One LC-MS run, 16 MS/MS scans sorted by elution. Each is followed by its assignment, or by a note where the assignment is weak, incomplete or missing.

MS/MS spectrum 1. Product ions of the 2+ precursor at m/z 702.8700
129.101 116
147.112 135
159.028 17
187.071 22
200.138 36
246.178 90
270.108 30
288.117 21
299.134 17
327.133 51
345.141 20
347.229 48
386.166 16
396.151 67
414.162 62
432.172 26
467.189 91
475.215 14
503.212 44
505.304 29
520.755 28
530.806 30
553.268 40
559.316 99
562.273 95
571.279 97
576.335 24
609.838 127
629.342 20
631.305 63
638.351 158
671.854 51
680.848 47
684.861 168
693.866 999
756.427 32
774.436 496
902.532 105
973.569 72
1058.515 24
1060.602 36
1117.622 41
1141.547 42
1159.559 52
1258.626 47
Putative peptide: EGTGSAKPTAGTTVK
Assignment confidence: 99%
Ion assignments:
* 129.101 = y1-H2O
* 147.112 = y1
* 187.071 = b2
* 200.138 = int AK
* 246.178 = y2
* 270.108 = b3-H2O
* 288.117 = b3
* 327.133 = b4-H2O
* 345.141 = b4
* 347.229 = y3
* 414.162 = b5-H2O
* 432.172 = b5
* 475.215 = a6
* 503.212 = b6
* 505.304 = y5
* 520.755 = b12-H2O++
* 530.806 = y11++
* 559.316 = y12++
* 571.279 = b13-H2O++
* 576.335 = y6
* 609.838 = y13++
* 629.342 = y14-H2O++
* 631.305 = b7
* 638.351 = y14++
* 693.866 = precursor-H2O++
* 756.427 = y8-H2O
* 774.436 = y8
* 902.532 = y9
* 973.569 = y10
* 1058.515 = b12
* 1060.602 = y11
* 1117.622 = y12
* 1141.547 = b13-H2O
* 1159.559 = b13
* 1258.626 = b14

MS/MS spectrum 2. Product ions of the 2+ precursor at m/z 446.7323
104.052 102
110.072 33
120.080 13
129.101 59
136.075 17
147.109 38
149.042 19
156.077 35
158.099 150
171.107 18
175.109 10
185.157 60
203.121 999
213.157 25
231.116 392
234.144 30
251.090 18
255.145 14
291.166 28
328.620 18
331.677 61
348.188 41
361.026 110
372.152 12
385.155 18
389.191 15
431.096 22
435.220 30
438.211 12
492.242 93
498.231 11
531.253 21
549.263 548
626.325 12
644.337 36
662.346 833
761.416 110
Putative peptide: MVIGGSGGSK
Assignment confidence: 99%
Ion assignments:
* 104.052 = immonium M
* 129.101 = y1-H2O
* 203.121 = a2
* 231.116 = b2
* 234.144 = y2
* 291.166 = y3
* 331.677 = y8++
* 348.188 = y4
* 435.220 = y5
* 492.242 = y6
* 531.253 = y7-H2O
* 549.263 = y7
* 644.337 = y8-H2O
* 662.346 = y8
* 761.416 = y9

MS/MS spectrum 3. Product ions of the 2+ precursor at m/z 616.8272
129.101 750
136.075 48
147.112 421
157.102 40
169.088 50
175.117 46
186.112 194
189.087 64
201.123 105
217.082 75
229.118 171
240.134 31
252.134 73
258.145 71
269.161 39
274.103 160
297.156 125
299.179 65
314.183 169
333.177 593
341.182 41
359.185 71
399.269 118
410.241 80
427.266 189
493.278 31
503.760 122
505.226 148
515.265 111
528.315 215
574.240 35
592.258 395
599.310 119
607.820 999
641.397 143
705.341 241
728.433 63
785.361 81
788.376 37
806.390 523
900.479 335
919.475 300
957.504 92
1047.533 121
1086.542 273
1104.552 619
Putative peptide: KGQLTISGDGEK
Assignment confidence: 99%
Ion assignments:
* 129.101 = y1-H2O
* 147.112 = y1
* 201.123 = int IS
* 258.145 = y2-H2O
* 297.156 = b3-NH3
* 314.183 = b3
* 333.177 = y3
* 399.269 = a4
* 410.241 = b4-NH3
* 427.266 = b4
* 505.226 = y5
* 515.265 = y10-H2O++
* 528.315 = b5
* 592.258 = y6
* 607.820 = precursor-H2O++
* 641.397 = b6
* 705.341 = y7
* 728.433 = b7
* 788.376 = y8-H2O
* 806.390 = y8
* 900.479 = b9
* 919.475 = y9
* 957.504 = b10
* 1047.533 = y10
* 1086.542 = b11
* 1104.552 = y11

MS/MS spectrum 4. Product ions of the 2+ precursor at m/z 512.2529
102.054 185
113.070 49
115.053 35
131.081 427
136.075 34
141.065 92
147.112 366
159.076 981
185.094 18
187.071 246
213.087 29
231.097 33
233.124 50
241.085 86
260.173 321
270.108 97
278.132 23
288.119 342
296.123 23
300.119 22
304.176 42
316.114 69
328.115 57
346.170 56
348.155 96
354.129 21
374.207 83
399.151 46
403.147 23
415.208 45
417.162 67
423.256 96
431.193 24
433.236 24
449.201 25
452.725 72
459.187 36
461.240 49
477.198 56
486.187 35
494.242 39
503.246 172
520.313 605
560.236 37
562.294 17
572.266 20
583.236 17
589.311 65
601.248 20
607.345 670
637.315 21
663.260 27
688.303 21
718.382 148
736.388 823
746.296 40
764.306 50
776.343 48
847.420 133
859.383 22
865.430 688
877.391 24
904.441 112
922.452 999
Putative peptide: TGEESPYIK
Assignment confidence: 99%
Ion assignments:
* 102.054 = immonium E
* 131.081 = a2
* 136.075 = immonium Y
* 141.065 = b2-H2O
* 147.112 = y1
* 159.076 = b2
* 185.094 = int SP
* 187.071 = int GE
* 270.108 = b3-H2O
* 288.119 = b3
* 304.176 = y5++
* 316.114 = int GEE
* 348.155 = int SPY
* 374.207 = int PYI
* 399.151 = b4-H2O
* 403.147 = int GEES
* 417.162 = b4
* 423.256 = y3
* 452.725 = y8-H2O++
* 461.240 = int SPYI
* 477.198 = int ESPY
* 486.187 = b5-H2O
* 503.246 = precursor-H2O++
* 520.313 = y4
* 583.236 = b6-H2O
* 601.248 = b6
* 607.345 = y5
* 718.382 = y6-H2O
* 736.388 = y6
* 746.296 = b7-H2O
* 764.306 = b7
* 847.420 = y7-H2O
* 859.383 = b8-H2O
* 865.430 = y7
* 877.391 = b8
* 904.441 = y8-H2O
* 922.452 = y8

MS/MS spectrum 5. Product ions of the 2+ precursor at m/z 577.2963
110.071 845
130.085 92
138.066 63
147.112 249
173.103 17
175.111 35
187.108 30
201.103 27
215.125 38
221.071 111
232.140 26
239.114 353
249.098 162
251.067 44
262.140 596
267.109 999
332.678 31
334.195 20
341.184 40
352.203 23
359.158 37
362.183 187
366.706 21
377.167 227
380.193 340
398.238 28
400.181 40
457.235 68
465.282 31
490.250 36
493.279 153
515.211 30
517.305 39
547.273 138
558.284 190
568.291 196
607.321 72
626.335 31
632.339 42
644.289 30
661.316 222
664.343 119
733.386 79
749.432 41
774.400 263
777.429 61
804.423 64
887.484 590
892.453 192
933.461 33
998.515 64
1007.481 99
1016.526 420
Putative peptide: HEIINGLDDK
Assignment confidence: 99%
Ion assignments:
* 110.071 = immonium H
* 130.085 = y1-NH3
* 147.112 = y1
* 239.114 = a2
* 249.098 = b2-H2O
* 262.140 = y2
* 267.109 = b2
* 332.678 = b6++
* 352.203 = a3
* 359.158 = y3-H2O
* 362.183 = b3-H2O
* 377.167 = y3
* 380.193 = b3
* 398.238 = int IING
* 400.181 = int NGLD
* 465.282 = a4
* 490.250 = y4
* 493.279 = b4
* 547.273 = y5
* 568.291 = precursor-H2O++
* 607.321 = b5
* 644.289 = y6-NH3
* 661.316 = y6
* 664.343 = b6
* 749.432 = a7
* 774.400 = y7
* 777.429 = b7
* 887.484 = y8
* 892.453 = b8
* 998.515 = y9-H2O
* 1007.481 = b9
* 1016.526 = y9

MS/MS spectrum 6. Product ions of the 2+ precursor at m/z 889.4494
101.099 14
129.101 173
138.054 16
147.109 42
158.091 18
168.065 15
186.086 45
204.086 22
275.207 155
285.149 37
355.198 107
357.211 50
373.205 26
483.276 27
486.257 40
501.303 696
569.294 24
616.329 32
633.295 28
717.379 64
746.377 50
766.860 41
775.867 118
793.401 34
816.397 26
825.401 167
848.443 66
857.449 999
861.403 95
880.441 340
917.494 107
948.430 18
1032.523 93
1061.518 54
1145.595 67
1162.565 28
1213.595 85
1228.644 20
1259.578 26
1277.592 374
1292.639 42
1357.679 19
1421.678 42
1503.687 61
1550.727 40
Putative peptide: KVEEM[+15.9949]IDSITDPEKK
Assignment confidence: 99%
Ion assignments:
* 129.101 = y1-H2O
* 275.207 = y2
* 355.198 = int PEK
* 357.211 = b3
* 486.257 = b4
* 501.303 = y4
* 569.294 = b5-CH4SO
* 616.329 = y5
* 633.295 = b5
* 717.379 = y6
* 746.377 = b6
* 766.860 = y13-H2O++
* 775.867 = y13++
* 793.401 = y14-CH4SO++
* 816.397 = b14++
* 825.401 = y14++
* 857.449 = precursor-CH4SO++
* 861.403 = b7
* 880.441 = precursor-H2O++
* 917.494 = y8
* 948.430 = b8
* 1032.523 = y9
* 1061.518 = b9
* 1145.595 = y10
* 1162.565 = b10
* 1213.595 = b11-CH4SO
* 1228.644 = y11-CH4SO
* 1259.578 = b11-H2O
* 1277.592 = b11
* 1292.639 = y11
* 1357.679 = y12-CH4SO
* 1421.678 = y12
* 1503.687 = b13
* 1550.727 = y13

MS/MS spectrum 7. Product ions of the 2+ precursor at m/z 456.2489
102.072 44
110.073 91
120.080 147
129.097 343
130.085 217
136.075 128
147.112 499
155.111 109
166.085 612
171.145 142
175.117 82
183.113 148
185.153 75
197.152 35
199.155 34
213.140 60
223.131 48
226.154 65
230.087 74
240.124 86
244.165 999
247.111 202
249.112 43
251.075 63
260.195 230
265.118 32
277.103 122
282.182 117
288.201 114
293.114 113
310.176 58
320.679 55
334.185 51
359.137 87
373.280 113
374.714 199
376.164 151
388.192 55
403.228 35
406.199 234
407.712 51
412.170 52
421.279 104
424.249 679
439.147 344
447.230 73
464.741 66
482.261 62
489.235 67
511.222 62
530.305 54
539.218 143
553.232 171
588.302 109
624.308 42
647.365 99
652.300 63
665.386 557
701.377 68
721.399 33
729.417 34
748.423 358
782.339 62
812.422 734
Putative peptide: VM[+15.9949]EYLIK
Assignment confidence: 95%
Ion assignments:
* 130.085 = y1-NH3
* 136.075 = immonium Y
* 147.112 = y1
* 183.113 = b2-CH4SO
* 247.111 = b2
* 260.195 = y2
* 373.280 = y3
* 406.199 = int EYL
* 424.249 = precursor-CH4SO++
* 511.222 = a4
* 539.218 = b4
* 553.232 = int M[+15.9949]EYL
* 588.302 = b5-CH4SO
* 624.308 = a5
* 652.300 = b5
* 665.386 = y5
* 748.423 = y6-CH4SO
* 812.422 = y6

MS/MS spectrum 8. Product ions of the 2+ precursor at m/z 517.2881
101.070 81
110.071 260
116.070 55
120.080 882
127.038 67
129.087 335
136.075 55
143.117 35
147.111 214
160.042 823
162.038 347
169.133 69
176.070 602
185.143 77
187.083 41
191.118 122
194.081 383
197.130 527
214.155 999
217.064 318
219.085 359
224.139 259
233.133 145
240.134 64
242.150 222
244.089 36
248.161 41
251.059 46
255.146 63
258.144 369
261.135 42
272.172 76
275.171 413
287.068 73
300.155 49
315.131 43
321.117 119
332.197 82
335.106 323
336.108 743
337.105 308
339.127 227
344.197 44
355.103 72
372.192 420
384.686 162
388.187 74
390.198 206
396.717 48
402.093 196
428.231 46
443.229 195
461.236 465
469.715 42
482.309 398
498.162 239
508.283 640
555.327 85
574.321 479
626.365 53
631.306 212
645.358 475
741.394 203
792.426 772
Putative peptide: QIFALADQK
Assignment confidence: 50%
Alternative assignments: QLFALADQK 50%
Ion assignments, assuming the first:
* 101.070 = a1
* 120.080 = immonium F
* 147.111 = y1
* 214.155 = a2
* 224.139 = b2-H2O
* 242.150 = b2
* 258.144 = y2-NH3
* 275.171 = y2
* 300.155 = int LAD
* 315.131 = int ADQ
* 332.197 = int IFA
* 372.192 = b3-NH3
* 390.198 = y3
* 396.717 = y7++
* 443.229 = b4-NH3
* 461.236 = y4
* 508.283 = precursor-H2O++
* 555.327 = b5-H2O
* 574.321 = y5
* 626.365 = b6-H2O
* 645.358 = y6
* 741.394 = b7-H2O
* 792.426 = y7

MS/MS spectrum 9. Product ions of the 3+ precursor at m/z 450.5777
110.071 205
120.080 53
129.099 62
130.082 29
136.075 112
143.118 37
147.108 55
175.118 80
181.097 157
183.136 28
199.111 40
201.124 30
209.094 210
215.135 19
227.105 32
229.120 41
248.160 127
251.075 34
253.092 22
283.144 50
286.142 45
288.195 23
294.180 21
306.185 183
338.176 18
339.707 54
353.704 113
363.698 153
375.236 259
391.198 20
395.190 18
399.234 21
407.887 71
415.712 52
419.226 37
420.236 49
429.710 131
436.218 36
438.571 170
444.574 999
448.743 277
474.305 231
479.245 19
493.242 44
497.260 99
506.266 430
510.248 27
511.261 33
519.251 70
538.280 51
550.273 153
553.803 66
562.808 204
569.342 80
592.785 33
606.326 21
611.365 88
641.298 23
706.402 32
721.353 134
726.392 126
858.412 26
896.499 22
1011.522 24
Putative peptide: QPLDGIDHVSIR
Assignment confidence: 99%
Ion assignments:
* 110.071 = immonium H
* 175.118 = y1
* 201.124 = int SI
* 209.094 = b2-NH3
* 229.120 = int LD
* 253.092 = int DH
* 286.142 = int LDG
* 306.185 = y5++
* 363.698 = y6++
* 375.236 = y3
* 420.236 = y7++
* 429.710 = b8-H2O++
* 436.218 = b4-H2O
* 444.574 = precursor-H2O+++
* 474.305 = y4
* 479.245 = b9-H2O++
* 493.242 = b5-H2O
* 497.260 = y9-H2O++
* 506.266 = y9++
* 553.803 = y10-H2O++
* 562.808 = y10++
* 606.326 = b6-H2O
* 611.365 = y5
* 721.353 = b7-H2O
* 726.392 = y6
* 858.412 = b8-H2O
* 896.499 = y8
* 1011.522 = y9

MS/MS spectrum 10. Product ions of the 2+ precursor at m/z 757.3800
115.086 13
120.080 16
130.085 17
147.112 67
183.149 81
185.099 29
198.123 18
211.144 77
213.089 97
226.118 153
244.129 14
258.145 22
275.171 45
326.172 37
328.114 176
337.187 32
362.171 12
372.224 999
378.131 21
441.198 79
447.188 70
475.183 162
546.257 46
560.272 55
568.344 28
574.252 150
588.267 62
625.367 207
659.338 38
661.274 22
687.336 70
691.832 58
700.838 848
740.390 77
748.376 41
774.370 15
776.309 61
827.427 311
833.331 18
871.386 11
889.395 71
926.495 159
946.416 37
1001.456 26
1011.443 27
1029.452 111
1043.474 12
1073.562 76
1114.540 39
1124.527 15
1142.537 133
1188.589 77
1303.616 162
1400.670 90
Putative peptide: IPDDFVSDGPVPQK
Assignment confidence: 99%
Ion assignments:
* 120.080 = immonium F
* 130.085 = y1-NH3
* 147.112 = y1
* 183.149 = a2
* 198.123 = int PQ-CO
* 211.144 = b2
* 213.089 = int PD
* 226.118 = int PQ
* 258.145 = y2-NH3
* 275.171 = y2
* 326.172 = b3
* 328.114 = int PDD
* 362.171 = int DFV
* 372.224 = y3
* 378.131 = int DDF
* 441.198 = b4
* 475.183 = int PDDF
* 560.272 = a5
* 568.344 = y5
* 574.252 = int PDDFV
* 588.267 = b5
* 625.367 = y6
* 659.338 = a6
* 687.336 = b6
* 691.832 = y13-H2O++
* 700.838 = y13++
* 740.390 = y7
* 748.376 = precursor-H2O++
* 774.370 = b7
* 827.427 = y8
* 871.386 = b8-H2O
* 889.395 = b8
* 926.495 = y9
* 946.416 = b9
* 1043.474 = b10
* 1073.562 = y10
* 1114.540 = a11
* 1124.527 = b11-H2O
* 1142.537 = b11
* 1188.589 = y11
* 1303.616 = y12
* 1400.670 = y13

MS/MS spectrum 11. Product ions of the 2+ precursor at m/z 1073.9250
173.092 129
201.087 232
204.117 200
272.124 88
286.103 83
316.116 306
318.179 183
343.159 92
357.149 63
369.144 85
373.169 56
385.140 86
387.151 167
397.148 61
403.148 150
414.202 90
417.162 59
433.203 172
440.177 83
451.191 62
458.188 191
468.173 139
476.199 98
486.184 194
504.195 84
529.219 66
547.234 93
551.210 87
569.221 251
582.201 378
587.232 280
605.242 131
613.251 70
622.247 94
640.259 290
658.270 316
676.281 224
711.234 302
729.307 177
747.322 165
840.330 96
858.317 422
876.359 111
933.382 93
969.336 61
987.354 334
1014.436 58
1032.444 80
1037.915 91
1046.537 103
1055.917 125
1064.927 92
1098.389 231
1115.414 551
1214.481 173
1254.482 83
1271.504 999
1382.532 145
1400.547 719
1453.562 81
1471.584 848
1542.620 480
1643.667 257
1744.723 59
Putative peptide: AEDSTTAAEGVQEFEC[+45.9877]DNGK
Assignment confidence: 90%
Ion assignments:
* 173.092 = a2
* 201.087 = b2
* 272.124 = int AAE
* 316.116 = b3
* 318.179 = y3
* 385.140 = b4-H2O
* 403.148 = b4
* 414.202 = int EGVQ
* 433.203 = y4
* 476.199 = a5
* 486.184 = b5-H2O
* 504.195 = b5
* 582.201 = y5
* 587.232 = b6-H2O
* 605.242 = b6
* 658.270 = b7-H2O
* 676.281 = b7
* 729.307 = b8-H2O
* 747.322 = b8
* 858.317 = y7
* 876.359 = b9
* 933.382 = b10
* 969.336 = y8-H2O
* 987.354 = y8
* 1014.436 = b11-H2O
* 1032.444 = b11
* 1064.927 = precursor-H2O++
* 1098.389 = y9-NH3
* 1115.414 = y9
* 1214.481 = y10
* 1254.482 = y11-NH3
* 1271.504 = y11
* 1382.532 = y12-H2O
* 1400.547 = y12
* 1453.562 = y13-H2O
* 1471.584 = y13
* 1542.620 = y14
* 1643.667 = y15
* 1744.723 = y16

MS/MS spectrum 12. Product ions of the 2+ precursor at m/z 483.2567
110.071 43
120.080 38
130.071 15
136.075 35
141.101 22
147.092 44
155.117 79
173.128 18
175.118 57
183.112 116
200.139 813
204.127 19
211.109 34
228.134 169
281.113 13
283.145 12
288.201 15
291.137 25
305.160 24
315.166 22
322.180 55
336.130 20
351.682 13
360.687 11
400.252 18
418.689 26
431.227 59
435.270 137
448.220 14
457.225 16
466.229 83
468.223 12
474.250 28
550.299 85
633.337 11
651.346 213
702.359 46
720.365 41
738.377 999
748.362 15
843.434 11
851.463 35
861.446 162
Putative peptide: NLSTDLFR
Assignment confidence: 99%
Ion assignments:
* 120.080 = immonium F
* 175.118 = y1
* 200.139 = a2
* 211.109 = b2-NH3
* 228.134 = b2
* 305.160 = y2-NH3
* 315.166 = b3
* 360.687 = y6-H2O++
* 435.270 = y3
* 474.250 = precursor-H2O++
* 550.299 = y4
* 633.337 = y5-H2O
* 651.346 = y5
* 720.365 = y6-H2O
* 738.377 = y6
* 851.463 = y7

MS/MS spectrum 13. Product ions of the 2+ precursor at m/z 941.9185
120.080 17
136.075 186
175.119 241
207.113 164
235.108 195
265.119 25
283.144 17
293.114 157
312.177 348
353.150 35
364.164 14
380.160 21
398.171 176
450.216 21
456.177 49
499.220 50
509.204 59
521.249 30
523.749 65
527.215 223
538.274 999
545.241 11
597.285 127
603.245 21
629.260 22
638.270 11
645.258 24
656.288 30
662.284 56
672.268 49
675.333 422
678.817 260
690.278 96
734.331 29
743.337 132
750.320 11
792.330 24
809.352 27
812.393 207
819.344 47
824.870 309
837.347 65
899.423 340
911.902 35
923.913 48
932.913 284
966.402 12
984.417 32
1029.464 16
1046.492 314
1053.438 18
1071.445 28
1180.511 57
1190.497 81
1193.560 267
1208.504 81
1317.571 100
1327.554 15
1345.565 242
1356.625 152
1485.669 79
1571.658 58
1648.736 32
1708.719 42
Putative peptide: SFYEYFFSHHPEHR
Assignment confidence: 99%
Ion assignments:
* 120.080 = immonium F
* 136.075 = immonium Y
* 175.119 = y1
* 207.113 = a2
* 235.108 = b2
* 265.119 = int YE-CO
* 293.114 = int YE
* 312.177 = y2
* 364.164 = int HPE
* 380.160 = b3-H2O
* 398.171 = b3
* 450.216 = y7++
* 456.177 = int YEY
* 499.220 = a4
* 509.204 = b4-H2O
* 521.249 = y4-NH3
* 523.749 = y8++
* 527.215 = b4
* 538.274 = y4
* 545.241 = int YFFS
* 597.285 = y9++
* 603.245 = int FYEY
* 662.284 = a5
* 672.268 = b5-H2O
* 675.333 = y5
* 678.817 = y10++
* 690.278 = b5
* 734.331 = y11-H2O++
* 743.337 = y11++
* 809.352 = a6
* 812.393 = y6
* 819.344 = b6-H2O
* 824.870 = y12++
* 837.347 = b6
* 899.423 = y7
* 932.913 = precursor-H2O++
* 966.402 = b7-H2O
* 984.417 = b7
* 1029.464 = y8-NH3
* 1046.492 = y8
* 1053.438 = b8-H2O
* 1071.445 = b8
* 1180.511 = a9
* 1190.497 = b9-H2O
* 1193.560 = y9
* 1208.504 = b9
* 1317.571 = a10
* 1327.554 = b10-H2O
* 1345.565 = b10
* 1356.625 = y10
* 1485.669 = y11
* 1571.658 = b12
* 1648.736 = y12
* 1708.719 = b13

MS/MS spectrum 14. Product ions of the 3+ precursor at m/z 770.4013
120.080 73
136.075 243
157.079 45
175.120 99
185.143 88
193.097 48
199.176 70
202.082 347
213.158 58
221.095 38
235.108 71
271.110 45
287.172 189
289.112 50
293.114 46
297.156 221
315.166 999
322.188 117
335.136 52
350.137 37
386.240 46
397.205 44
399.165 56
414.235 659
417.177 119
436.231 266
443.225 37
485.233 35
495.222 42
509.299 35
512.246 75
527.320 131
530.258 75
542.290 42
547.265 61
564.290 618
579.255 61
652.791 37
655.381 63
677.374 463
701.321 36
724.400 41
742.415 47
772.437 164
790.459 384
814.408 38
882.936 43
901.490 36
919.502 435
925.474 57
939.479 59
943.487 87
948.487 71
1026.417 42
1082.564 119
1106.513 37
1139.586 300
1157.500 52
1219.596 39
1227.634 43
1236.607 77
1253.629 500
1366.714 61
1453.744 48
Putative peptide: NSLVIGASNSINGYELIQNFR
Assignment confidence: 99%
Ion assignments:
* 120.080 = immonium F
* 136.075 = immonium Y
* 175.120 = y1
* 202.082 = b2
* 213.158 = int LV
* 287.172 = a3
* 293.114 = int YE
* 297.156 = b3-H2O
* 315.166 = b3
* 322.188 = y2
* 335.136 = int NGY
* 350.137 = int GYE
* 386.240 = a4
* 397.205 = b4-NH3
* 414.235 = b4
* 436.231 = y3
* 527.320 = b5
* 547.265 = y4-NH3
* 564.290 = y4
* 655.381 = b7
* 677.374 = y5
* 724.400 = b8-H2O
* 742.415 = b8
* 790.459 = y6
* 882.936 = y16-H2O++
* 901.490 = y7-H2O
* 919.502 = y7
* 925.474 = b10-H2O
* 939.479 = y17-H2O++
* 943.487 = b10
* 948.487 = y17++
* 1082.564 = y8
* 1139.586 = y9
* 1227.634 = b13
* 1236.607 = y10-NH3
* 1253.629 = y10
* 1366.714 = y11
* 1453.744 = y12

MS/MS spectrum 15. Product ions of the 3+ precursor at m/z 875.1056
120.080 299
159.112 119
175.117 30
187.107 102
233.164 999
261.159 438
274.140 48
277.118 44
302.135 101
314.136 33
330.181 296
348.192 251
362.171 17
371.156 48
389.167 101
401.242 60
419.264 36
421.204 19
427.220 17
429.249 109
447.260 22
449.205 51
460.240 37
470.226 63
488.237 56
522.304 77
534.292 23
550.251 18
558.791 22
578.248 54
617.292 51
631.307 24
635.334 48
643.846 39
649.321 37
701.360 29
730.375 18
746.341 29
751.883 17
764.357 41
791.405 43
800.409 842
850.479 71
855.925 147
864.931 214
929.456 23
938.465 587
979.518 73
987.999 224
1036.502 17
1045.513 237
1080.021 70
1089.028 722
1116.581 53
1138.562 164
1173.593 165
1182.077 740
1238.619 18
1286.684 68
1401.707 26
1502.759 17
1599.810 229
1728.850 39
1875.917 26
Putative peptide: FISVSDVFEPTDLGHESQIFISR
Assignment confidence: 99%
Ion assignments:
* 120.080 = immonium F
* 159.112 = int SV-CO
* 175.117 = y1
* 187.107 = int SV
* 233.164 = a2
* 261.159 = b2
* 274.140 = int SVS
* 277.118 = int FE
* 302.135 = int VSD
* 314.136 = int PTD
* 330.181 = b3-H2O
* 348.192 = b3
* 362.171 = int DVF
* 389.167 = int SVSD
* 419.264 = a4
* 427.220 = int PTDL
* 429.249 = b4-H2O
* 447.260 = b4
* 449.205 = int SDVF
* 522.304 = y4
* 534.292 = b5
* 558.791 = y9++
* 631.307 = b6-H2O
* 635.334 = y11-NH3++
* 643.846 = y11++
* 649.321 = b6
* 701.360 = y12++
* 730.375 = b7-H2O
* 751.883 = y13++
* 791.405 = y14-H2O++
* 800.409 = y14++
* 850.479 = y7
* 855.925 = y15-H2O++
* 864.931 = y15++
* 929.456 = y16-H2O++
* 938.465 = y16++
* 979.518 = y8
* 987.999 = y17++
* 1036.502 = y18-H2O++
* 1045.513 = y18++
* 1080.021 = y19-H2O++
* 1089.028 = y19++
* 1116.581 = y9
* 1138.562 = y20++
* 1173.593 = y10
* 1182.077 = y21++
* 1238.619 = y22++
* 1286.684 = y11
* 1401.707 = y12
* 1502.759 = y13
* 1599.810 = y14
* 1728.850 = y15
* 1875.917 = y16

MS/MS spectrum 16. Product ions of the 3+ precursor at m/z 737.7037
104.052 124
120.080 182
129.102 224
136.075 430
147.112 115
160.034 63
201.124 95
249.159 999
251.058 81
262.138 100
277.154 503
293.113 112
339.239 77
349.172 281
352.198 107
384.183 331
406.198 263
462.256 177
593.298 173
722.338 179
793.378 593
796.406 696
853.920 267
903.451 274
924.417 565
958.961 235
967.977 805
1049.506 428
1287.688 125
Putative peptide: LYEVDPLKDTLMAEMLSDK
Assignment confidence: 99%
Ion assignments:
* 104.052 = immonium M
* 129.102 = y1-H2O
* 136.075 = immonium Y
* 147.112 = y1
* 201.124 = int LS
* 249.159 = a2
* 262.138 = y2
* 277.154 = b2
* 293.113 = int YE
* 339.239 = int PLK
* 349.172 = y3
* 406.198 = b3
* 462.256 = y4
* 593.298 = y5
* 722.338 = y6
* 793.378 = y7
* 796.406 = y14++
* 853.920 = y15++
* 903.451 = y16++
* 924.417 = y8
* 967.977 = y17++
* 1049.506 = y18++
* 1287.688 = b11

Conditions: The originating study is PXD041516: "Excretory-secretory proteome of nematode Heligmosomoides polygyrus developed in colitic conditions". The biological material was derived from Heligmosomoides polygyrus bakeri. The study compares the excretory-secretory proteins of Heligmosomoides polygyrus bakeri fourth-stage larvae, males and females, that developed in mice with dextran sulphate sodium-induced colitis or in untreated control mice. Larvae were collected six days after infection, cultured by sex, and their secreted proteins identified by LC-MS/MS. Sample details: material: excretory-secretory products; time: L4 stage (6 days post infection). Protease: trypsin. The instrument in this experiment was LTQ Orbitrap Elite.